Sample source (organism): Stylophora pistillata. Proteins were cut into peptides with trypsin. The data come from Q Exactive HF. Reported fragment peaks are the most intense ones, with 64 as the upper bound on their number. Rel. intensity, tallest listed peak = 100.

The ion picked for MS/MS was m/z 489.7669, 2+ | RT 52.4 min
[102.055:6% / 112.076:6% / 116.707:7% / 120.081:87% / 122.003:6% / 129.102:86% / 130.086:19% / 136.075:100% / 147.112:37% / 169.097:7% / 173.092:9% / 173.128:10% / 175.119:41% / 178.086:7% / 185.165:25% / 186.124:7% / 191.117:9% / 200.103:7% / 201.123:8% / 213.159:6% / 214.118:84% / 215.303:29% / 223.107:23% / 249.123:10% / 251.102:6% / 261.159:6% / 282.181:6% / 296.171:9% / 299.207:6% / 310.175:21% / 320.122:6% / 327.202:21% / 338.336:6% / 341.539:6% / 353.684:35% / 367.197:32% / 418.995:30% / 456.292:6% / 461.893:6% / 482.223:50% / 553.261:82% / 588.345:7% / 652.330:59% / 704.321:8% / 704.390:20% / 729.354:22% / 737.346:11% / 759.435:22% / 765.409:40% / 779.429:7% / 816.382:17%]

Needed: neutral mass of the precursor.
977.519 Da, i.e. (m/z − 1.00728) × 2.

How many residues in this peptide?
10 residues long.

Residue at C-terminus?
K = lysine.

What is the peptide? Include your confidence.
GGVLVAN[+0.9840]GYK
Est. probability: 99%

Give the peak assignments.
147.112 -> y1, 310.175 -> y2, 367.197 -> y3, 482.223 -> y4, 553.261 -> y5, 652.330 -> y6, 765.409 -> y7, 214.118 -> b3, 327.202 -> b4, 129.102 -> y1-H2O, 130.086 -> y1-NH3, 186.124 -> a3, 299.207 -> a4, 185.165 -> internal-VL-CO, 213.159 -> internal-VL, 136.075 -> imm Y

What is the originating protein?
Uncharacterized protein (AWC38_SpisGene1831, A0A2B4SXL5), residues 406 to 415.

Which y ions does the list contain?
y1, y2, y3, y4, y5, y6 and y7.

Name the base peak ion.
mz=136.075; ion=imm Y; description=the immonium ion of tyrosine